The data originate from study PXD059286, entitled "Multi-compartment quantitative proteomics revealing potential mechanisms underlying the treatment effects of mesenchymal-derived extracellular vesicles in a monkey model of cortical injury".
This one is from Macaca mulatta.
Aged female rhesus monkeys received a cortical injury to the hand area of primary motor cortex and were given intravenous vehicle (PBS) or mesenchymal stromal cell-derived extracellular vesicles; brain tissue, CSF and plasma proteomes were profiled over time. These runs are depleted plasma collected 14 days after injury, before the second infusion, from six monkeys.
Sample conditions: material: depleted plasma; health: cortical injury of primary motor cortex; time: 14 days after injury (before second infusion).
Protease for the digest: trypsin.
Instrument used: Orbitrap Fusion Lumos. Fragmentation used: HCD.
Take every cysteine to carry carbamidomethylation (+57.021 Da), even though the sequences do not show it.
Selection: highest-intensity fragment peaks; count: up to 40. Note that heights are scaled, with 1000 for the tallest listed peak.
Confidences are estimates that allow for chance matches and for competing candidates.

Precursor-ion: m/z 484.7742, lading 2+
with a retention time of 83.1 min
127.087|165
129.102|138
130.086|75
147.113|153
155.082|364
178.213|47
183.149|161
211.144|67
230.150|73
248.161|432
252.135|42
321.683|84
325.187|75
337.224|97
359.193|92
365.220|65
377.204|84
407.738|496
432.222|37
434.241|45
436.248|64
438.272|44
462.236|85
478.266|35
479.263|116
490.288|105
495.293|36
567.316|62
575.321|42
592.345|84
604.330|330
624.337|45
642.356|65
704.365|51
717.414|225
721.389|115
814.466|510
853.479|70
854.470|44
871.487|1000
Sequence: PGPLNIETK
Reliability: confident
Monoisotopic mass: 967.5338 Da
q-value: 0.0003
Peptide ends: one end was not made by the enzyme
Order taken from the database: none
Peaks accounted for: {"127.087": "a2", "129.102": "y1-H2O", "130.086": "y1-NH3", "147.113": "y1", "155.082": "b2", "183.149": "int. PL-CO", "211.144": "int. PL", "230.150": "y2-H2O", "248.161": "y2", "252.135": "b3", "325.187": "int. PLN", "337.224": "a4", "359.193": "y3-H2O", "365.220": "b4", "377.204": "y3", "407.738": "y7²⁺", "436.248": "y8²⁺", "438.272": "int. PLNI", "462.236": "b5-NH3", "479.263": "b5", "490.288": "y4", "567.316": "int. PLNIE", "575.321": "b6-NH3", "592.345": "b6", "604.330": "y5", "704.365": "b7-NH3", "717.414": "y6", "721.389": "b7", "814.466": "y7", "853.479": "y8-H2O", "854.470": "y8-NH3", "871.487": "y8"}